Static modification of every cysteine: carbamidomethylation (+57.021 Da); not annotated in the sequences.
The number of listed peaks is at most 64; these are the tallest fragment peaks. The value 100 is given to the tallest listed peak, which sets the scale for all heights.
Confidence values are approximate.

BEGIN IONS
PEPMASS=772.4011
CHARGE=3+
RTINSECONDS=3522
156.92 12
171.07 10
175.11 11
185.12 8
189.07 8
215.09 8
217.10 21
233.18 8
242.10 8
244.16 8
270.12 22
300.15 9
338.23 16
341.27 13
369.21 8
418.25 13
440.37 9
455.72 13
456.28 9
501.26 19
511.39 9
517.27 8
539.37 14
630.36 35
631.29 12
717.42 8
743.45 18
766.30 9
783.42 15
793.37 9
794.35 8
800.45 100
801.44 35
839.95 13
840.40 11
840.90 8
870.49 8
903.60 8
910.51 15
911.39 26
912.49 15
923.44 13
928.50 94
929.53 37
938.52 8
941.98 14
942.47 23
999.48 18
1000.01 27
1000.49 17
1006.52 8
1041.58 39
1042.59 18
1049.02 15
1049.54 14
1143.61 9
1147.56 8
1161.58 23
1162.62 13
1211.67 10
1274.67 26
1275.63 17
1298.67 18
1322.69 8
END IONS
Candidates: {"VGLVGIGNCFSGLIQGIEYYR": "confident"}
Elemental formula: C105H163N27O30S | Theoretical neutral mass: 2314.1780 Da | Precursor mass error: +1.5 ppm | Intensity explained: 60% | Cleavages seen: 15 of 20 | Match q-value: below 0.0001 | Protein match: Myo-inositol-1-phosphate synthase (Nmar_0649, A9A3B6) | Protein positions: 7-27 | Organism: Nitrosopumilus maritimus
Explained peaks:
  175.11 y1
  270.12 b3
  338.23 y2
  341.27 a4
  369.21 b4
  501.26 y3
  511.39 a6
  539.37 b6
  630.36 y4
  631.29 y4 iso1
  743.45 y5
  783.42 y6-NH3
  800.45 y6
  801.44 y6 iso1
  870.49 b9
  910.51 y7-H2O
  928.50 y7
  929.53 y7 iso1
  1041.58 y8
  1042.59 y8 iso1
  1143.61 b12-H2O
  1161.58 b12
  1162.62 b12 iso1
  1211.67 y10
  1274.67 b13
  1275.63 b13 iso1
  1298.67 y11

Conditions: Species of origin: Nitrosopumilus maritimus SCM1. Sample details: strain: SCM1; material: whole cells; medium: trace metal clean medium with 1 mM ammonia. Digestion was done with trypsin. The mass spectrometer used for acquisition was Orbitrap Fusion. MS2 resolution: low (0.5 m/z tolerance).